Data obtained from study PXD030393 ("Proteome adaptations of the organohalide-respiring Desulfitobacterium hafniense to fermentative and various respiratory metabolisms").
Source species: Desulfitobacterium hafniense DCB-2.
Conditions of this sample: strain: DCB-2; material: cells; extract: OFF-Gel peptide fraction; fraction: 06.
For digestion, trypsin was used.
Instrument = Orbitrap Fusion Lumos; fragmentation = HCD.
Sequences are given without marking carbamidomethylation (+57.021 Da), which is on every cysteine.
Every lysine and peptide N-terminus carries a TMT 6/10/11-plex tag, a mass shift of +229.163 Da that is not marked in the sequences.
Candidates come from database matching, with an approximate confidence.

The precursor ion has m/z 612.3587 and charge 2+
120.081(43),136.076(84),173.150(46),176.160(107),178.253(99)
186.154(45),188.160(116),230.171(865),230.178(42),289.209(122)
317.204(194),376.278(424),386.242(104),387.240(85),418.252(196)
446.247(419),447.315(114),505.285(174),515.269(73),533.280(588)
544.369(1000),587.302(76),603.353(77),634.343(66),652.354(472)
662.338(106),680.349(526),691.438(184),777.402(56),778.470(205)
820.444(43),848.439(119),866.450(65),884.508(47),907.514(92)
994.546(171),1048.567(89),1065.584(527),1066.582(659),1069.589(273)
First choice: SESFPAK - 99%
Modified residues: only the fixed ones
Molecular formula: C50[13C]8H92N10[15N]2O16
Precursor mass error: +5.3 ppm
Matched intensity: 69%
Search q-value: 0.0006
From protein: Cobalamin synthesis protein P47K (Dhaf_0046, B8FY10)
Location: 155-161
Protein's organism: Desulfitobacterium hafniense
Observed mass: 1222.703 Da
Matched peaks: 544.369 [y(3)], 230.171 [intact tag], 533.280 [b(3)], 680.349 [b(4)], 652.354 [a(4)], 376.278 [y(1)], 446.247 [b(2)], 778.470 [y(5)], 418.252 [a(2)], 317.204 [b(1)], 691.438 [y(4)], 505.285 [a(3)], 289.209 [a(1)], 848.439 [b(6)], 447.315 [y(2)], 662.338 [b(4)-H2O], 907.514 [y(6)], 603.353 [prec-H2O 2+], 515.269 [b(3)-H2O], 777.402 [b(5)], 820.444 [a(6)], 120.081 [imm F]